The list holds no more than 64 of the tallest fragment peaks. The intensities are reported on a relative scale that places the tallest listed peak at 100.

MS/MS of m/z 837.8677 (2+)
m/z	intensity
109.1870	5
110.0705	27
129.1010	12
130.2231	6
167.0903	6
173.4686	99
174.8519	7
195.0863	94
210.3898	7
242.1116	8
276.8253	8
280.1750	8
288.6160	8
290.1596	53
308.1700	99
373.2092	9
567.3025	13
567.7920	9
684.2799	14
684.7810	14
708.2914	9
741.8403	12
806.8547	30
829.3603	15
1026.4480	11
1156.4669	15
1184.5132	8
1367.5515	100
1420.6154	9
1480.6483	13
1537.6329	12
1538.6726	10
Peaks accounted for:
m/z 1026.45: y8
m/z 1367.55: y11 +PDE
m/z 684.28: y11++
m/z 1480.65: y12 +I
m/z 1537.63: y13 +G
m/z 195.09: b2 +HG
m/z 308.17: b3 +I
m/z 290.16: b3-H2O
m/z 167.09: a2
m/z 280.18: a3
m/z 829.36: precursor-NH3++
m/z 110.07: Imm-H
m/z 684.78: y11++ 13C
Suggested sequence: HGIPDETC[Carbamidomethyl]NNYQAR
Estimated confidence: 0.60
Observed mass: 1673.721 Da

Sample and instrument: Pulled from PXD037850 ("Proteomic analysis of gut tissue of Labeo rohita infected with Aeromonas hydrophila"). The sample comes from Labeo rohita. Sample conditions: material: intestine tissue; treatment: vehicle (PBS injection); time: 48 hours post infection. Digestion protease: trypsin. MS2 spectra: HCD, acquired on Orbitrap Fusion.